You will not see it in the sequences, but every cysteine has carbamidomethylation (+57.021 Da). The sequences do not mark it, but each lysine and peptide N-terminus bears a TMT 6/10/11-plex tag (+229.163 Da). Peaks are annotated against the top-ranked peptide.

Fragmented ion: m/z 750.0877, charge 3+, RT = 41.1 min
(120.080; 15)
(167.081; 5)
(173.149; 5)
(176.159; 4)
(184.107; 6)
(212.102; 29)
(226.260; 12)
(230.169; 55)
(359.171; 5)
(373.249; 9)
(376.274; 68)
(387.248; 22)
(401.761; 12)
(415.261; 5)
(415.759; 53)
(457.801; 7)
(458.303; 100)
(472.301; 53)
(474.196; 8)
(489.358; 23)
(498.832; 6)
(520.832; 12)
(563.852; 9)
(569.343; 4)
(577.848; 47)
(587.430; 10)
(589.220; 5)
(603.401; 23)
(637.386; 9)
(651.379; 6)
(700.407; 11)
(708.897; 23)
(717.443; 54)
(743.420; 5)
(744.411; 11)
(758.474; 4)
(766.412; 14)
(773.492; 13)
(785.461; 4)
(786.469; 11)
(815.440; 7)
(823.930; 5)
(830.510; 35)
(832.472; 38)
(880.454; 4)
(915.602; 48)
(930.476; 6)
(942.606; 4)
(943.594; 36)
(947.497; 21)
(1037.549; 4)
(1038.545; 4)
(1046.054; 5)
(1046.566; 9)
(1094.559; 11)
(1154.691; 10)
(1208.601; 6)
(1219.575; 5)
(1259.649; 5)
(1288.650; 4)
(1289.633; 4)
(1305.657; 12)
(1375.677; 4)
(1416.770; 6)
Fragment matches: {"376.274": "y1 +K", "489.358": "y2 +I", "603.401": "y3 +N", "717.443": "y4 +N", "832.472": "y5 +N[Deamidated]", "947.497": "y6 +D", "1094.559": "y7 +F", "1208.601": "y8 +N", "1305.657": "y9 +P", "587.430": "b1 +K", "773.492": "b3 +GE", "387.248": "b3++", "830.510": "b4 +G", "415.759": "b4++", "943.594": "b5 +L", "472.301": "b5++", "520.832": "b6++ +P", "1154.691": "b7 +N", "577.848": "b7++", "651.379": "b8++ +F", "1416.770": "b9 +D", "708.897": "b9++", "766.412": "b10++ +N[Deamidated]", "880.454": "b12++ +NN", "815.440": "y5-NH3", "930.476": "y6-NH3", "569.343": "b7-NH3++", "915.602": "a5", "744.411": "precursor-NH3+++", "184.107": "int. PN-CO", "212.102": "int. PN", "359.171": "int. PNF", "474.196": "int. PNFD", "589.220": "int. PNFDN[Deamidated]", "120.080": "imm(F)", "230.169": "tag ion"}
Leading candidate: KGEGLPNFDN[Deamidated]NNIK
Reliability: 99%
Elemental formula: C91[13C]12H165N22[15N]3O30
Calculated mass: 2247.2468 Da
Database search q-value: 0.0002
Protein's organism: Homo sapiens
Observed mass: 2247.241 Da

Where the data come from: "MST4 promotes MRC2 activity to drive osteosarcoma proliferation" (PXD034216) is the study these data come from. In terms of species, the sample is from Homo sapiens. Experimental condition: strain: SaOS-2; material: osteosarcoma cells; tmt mix: MST4 overexpression and empty vector control, three replicates each. Proteins were subjected to digestion with trypsin. Instrument = Orbitrap Fusion; fragmentation = HCD.